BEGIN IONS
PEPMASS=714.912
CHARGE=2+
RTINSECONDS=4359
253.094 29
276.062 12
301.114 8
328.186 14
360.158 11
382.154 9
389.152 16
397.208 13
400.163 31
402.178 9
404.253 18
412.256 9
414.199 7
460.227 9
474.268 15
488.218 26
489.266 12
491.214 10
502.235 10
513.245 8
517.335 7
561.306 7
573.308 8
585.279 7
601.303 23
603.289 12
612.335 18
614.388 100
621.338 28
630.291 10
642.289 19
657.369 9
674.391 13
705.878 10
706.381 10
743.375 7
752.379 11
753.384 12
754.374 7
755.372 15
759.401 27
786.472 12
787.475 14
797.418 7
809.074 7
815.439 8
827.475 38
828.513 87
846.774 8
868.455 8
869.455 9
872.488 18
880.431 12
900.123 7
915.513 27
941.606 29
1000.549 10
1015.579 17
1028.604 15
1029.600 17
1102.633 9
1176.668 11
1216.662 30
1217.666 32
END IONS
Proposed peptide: LVDC(+57.02)LLTPISIGK - firm, 99%
Formula: C64H113N15O19S; Monoisotopic mass: 1427.8058 Da; Intensity explained: 39%; Backbone bonds with an ion: 7 of 12; Stretches of unproven order: L1-V2, L6-T7, S10-K13
Annotated peaks: 328.186 is b3+, 389.152 is int. DC(+57.02)L, 404.253 is y4+, 488.218 is b4+, 502.235 is int. DC(+57.02)LL, 517.335 is y5+, 573.308 is a5+, 601.303 is b5+, 614.388 is y6+, 797.418 is b7-H2O+, 815.439 is b7+, 828.513 is y8+, 941.606 is y9+, 1216.662 is y11+, 1217.666 is y11+ iso1
Looks chimeric with: DHFLEIIANDIK (2+, m/z 714.38): 253.094 is b2+, 400.163 is b3+, 489.266 is y4+, 513.245 is b4+, 642.289 is b5+, 755.372 is b6+, 786.472 is y7+, 868.455 is b7+, 915.513 is y8+, 1028.604 is y9+

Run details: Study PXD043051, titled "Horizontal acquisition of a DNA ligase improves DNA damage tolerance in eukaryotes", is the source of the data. Material from Adineta vaga was analysed. Recorded for this sample: material: whole animal soluble protein extract. Enzymatic digestion was performed using trypsin. Measurements were performed with timsTOF Pro as the instrument.